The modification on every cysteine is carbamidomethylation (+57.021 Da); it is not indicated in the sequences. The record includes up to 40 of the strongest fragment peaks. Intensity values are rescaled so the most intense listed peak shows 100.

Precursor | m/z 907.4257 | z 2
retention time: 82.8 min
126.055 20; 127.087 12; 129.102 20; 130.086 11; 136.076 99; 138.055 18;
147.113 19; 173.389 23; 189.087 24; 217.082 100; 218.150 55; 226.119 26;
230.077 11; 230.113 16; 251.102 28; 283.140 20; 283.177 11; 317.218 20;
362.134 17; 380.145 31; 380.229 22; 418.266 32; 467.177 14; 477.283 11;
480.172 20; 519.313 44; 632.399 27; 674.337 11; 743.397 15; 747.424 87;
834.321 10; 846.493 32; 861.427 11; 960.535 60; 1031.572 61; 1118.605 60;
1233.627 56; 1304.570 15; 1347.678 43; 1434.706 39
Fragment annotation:
* 147.113 = y(1) +K
* 218.150 = y(2) +A
* 317.218 = y(3) +V
* 418.266 = y(4) +T
* 519.313 = y(5) +T
* 632.399 = y(6) +L
* 747.424 = y(7) +D
* 846.493 = y(8) +V
* 960.535 = y(9) +N
* 1031.572 = y(10) +A
* 1118.605 = y(11) +S
* 1233.627 = y(12) +D
* 1347.678 = y(13) +N
* 674.337 = y(13)^2
* 1434.706 = y(14) +S
* 217.082 = b(2) +SE
* 380.145 = b(3) +Y
* 467.177 = b(4) +S
* 129.102 = y(1)-H2O
* 130.086 = y(1)-NH3
* 362.134 = b(3)-H2O
* 189.087 = a(2)
* 230.077 = internal ND
* 251.102 = internal YS
* 480.172 = internal YSND
* 136.076 = imm. Y
Assignment: SEYSNDSANVDLTTVAK (almost certain)
Modifications: none
Monoisotopic mass: 1812.8378 Da
Mass error: -0.5 ppm
Share of listed intensity explained: 82%
Bond coverage: 15 of 16
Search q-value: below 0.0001
Measured neutral mass: 1812.837 Da
Stretches of unproven order: S1-E2

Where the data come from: Sample details: organism: human gut microbiota; material: fecal microbes (stool). Proteolytic enzyme: trypsin. For these measurements the instrument was Orbitrap Fusion and fragmentation was done by HCD.